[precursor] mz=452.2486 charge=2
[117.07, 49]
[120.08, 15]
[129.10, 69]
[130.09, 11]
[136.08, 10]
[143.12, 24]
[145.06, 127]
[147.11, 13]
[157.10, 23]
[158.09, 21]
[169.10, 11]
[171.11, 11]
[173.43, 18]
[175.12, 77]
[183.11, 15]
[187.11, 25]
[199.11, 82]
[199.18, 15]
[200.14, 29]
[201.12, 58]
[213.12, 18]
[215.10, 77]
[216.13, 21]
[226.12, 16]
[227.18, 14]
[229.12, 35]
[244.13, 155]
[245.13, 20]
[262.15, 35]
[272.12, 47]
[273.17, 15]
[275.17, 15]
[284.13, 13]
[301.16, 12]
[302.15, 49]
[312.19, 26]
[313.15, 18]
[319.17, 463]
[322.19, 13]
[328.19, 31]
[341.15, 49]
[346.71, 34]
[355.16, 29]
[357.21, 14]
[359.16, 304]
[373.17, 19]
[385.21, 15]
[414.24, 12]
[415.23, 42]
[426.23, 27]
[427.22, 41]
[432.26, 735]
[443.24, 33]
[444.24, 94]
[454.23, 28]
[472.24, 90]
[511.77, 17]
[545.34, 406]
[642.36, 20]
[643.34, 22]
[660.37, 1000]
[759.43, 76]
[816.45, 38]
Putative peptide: SGVDIIGSR
Confidence in the match: 0.99
Modified residues: none | Monoisotopic mass: 902.4821 Da | Matched intensity: 89% | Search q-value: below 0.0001 | Taxon: Enterocloster citroniae | Precursor neutral mass: 902.483 Da
Peak labels: y1+ = 175.12; y2+ = 262.15; y3+ = 319.17; y4+ = 432.26; y5+ = 545.34; y5++ = 273.17; y6+ = 660.37; y7+ = 759.43; y8+ = 816.45; b2+ = 145.06; b3+ = 244.13; b4+ = 359.16; b5+ = 472.24; y1-NH3+ = 158.09; y3-H2O+ = 301.16; y3-NH3+ = 302.15; y4-H2O+ = 414.24; y4-NH3+ = 415.23; y6-NH3+ = 643.34; b3-H2O+ = 226.12; b4-H2O+ = 341.15; b5-H2O+ = 454.23; a2+ = 117.07; a3+ = 216.13; a5+ = 444.24; parent-H2O++ = 443.24; internal-GV-CO = 129.10; internal-IG-CO = 143.12; internal-GV = 157.10; internal-IG = 171.11; internal-VD-CO = 187.11; internal-II-CO = 199.18; internal-DI-CO = 201.12; internal-VD = 215.10; internal-II = 227.18; internal-DI = 229.12; internal-GVD = 272.12; internal-VDI = 328.19; internal-GVDI = 385.21

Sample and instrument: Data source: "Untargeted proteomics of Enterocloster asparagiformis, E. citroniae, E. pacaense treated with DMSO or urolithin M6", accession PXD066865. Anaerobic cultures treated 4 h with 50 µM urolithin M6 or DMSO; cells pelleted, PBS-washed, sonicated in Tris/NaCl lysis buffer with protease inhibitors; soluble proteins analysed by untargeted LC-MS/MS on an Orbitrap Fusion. Conditions of this sample: material: cell lysate; treatment: vehicle (DMSO); time: 4 h. Proteins were subjected to digestion with trypsin. The spectra were recorded on Orbitrap Fusion.